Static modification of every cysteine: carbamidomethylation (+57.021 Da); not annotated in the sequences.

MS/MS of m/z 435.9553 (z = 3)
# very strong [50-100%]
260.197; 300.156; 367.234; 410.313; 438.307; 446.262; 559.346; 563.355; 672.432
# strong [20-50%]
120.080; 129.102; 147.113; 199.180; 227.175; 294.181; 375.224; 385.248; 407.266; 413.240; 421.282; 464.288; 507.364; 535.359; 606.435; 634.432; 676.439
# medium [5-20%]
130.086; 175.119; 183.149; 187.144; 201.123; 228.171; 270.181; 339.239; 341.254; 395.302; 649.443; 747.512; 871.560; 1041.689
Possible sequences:
1. VKLPPVLIADIK, 99%
Modifications: none
Precursor error: +0.7 ppm
From protein: Peptidase M20 dimerisation domain-containing protein (g.20345, A0A1B6FBB2)
Measured neutral mass: 1304.844 Da
Order not shown by the fragments: V1-K2
What each peak is:
129.10	y1-H2O
130.09	y1-NH3
147.11	y1
199.18	int. LI-CO
227.18	int. LI
228.17	b2
260.20	y2
294.18	int. PPV
300.16	int. IAD
339.24	int. KLP
341.25	b3
375.22	y3
407.27	int. LPPV
410.31	a4
413.24	int. LIAD
421.28	b4-NH3
438.31	b4
446.26	y4
507.36	a5
535.36	b5
559.35	y5
606.44	a6
634.43	b6
672.43	y6
747.51	b7

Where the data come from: The sample: organism: Cuerna striata; material: spermatostyles (pooled from several males); extract: SDS-PAGE gel slice, in-gel tryptic digest; fraction: gel slice 2. Protease: trypsin. Note that the instrument was Orbitrap Fusion Lumos.